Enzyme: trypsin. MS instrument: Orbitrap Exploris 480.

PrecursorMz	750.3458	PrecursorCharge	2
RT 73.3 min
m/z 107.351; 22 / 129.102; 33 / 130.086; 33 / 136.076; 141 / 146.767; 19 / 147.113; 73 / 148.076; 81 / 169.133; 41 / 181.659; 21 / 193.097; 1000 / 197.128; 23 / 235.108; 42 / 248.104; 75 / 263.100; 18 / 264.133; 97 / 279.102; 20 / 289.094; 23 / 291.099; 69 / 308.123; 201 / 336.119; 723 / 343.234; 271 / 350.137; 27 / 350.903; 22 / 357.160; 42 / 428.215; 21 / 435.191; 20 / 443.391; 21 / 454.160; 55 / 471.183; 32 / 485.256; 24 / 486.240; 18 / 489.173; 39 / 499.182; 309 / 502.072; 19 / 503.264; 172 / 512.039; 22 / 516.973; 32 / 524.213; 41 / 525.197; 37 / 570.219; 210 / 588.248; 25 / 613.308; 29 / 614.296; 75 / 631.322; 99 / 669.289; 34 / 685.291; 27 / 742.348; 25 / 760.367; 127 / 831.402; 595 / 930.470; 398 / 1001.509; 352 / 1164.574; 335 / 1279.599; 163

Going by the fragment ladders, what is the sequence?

Precursor (2+) at m/z 750.3458: neutral mass 1498.677 Da.

y ions read from the C-terminal end; the starting point is water plus a proton (19.018):
y1 147.113: +128.095 = K
y3 343.234: +196.121 = a gap, perhaps P + V
y4 503.264: +160.030 = C(+57.02)
y5 631.322: +128.058 = Q
y6 760.367: +129.045 = E
y7 831.402: +71.035 = A
y8 930.470: +99.068 = V
y9 1001.509: +71.039 = A
y10 1164.574: +163.065 = Y
y11 1279.599: +115.025 = D
What remains between the final y ion and the whole peptide (MH+)? 220.09 = Y with the terminal +57.02

The b-ion series, read from the N-terminus, with a start of 1.007 (one proton):
b 336.119: +335.112 = a gap, left open
b 499.182: +163.063 = Y
b 570.219: +71.037 = A
b 669.289: +99.070 = V

These singly charged ions give only part of the sequence: (cam)-YDYAVAEQC(cam)[196.121]K.

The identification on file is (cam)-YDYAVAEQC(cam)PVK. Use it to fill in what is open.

Gap 196.121 -> PV (196.121)
Calculated mass 1498.676 Da; observed 1498.677 Da.

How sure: very likely
Matched peaks:
* 193.097 = a1
* 336.119 = b2
* 831.402 = y7
* 930.470 = y8
* 1001.509 = y9
* 1164.574 = y10
* 499.182 = b3
* 343.234 = y3
* 570.219 = b4
* 308.123 = a2
* 503.264 = y4
* 1279.599 = y11
* 136.076 = imm Y
* 760.367 = y6
* 631.322 = y5
* 614.296 = y5-NH3
* 147.113 = y1
* 235.108 = int. YA
* 357.160 = int. C(cam)PV
* 169.133 = int. PV-CO
* 489.173 = int. AEQC(cam)
* 669.289 = b5
* 130.086 = y1-NH3
* 129.102 = y1-H2O
* 471.183 = a3
* 350.137 = int. DYA
* 742.348 = y6-H2O
* 485.256 = y4-H2O
* 289.094 = int. QC(cam)
* 197.128 = int. PV
* 428.215 = int. VAEQ
* 486.240 = y4-NH3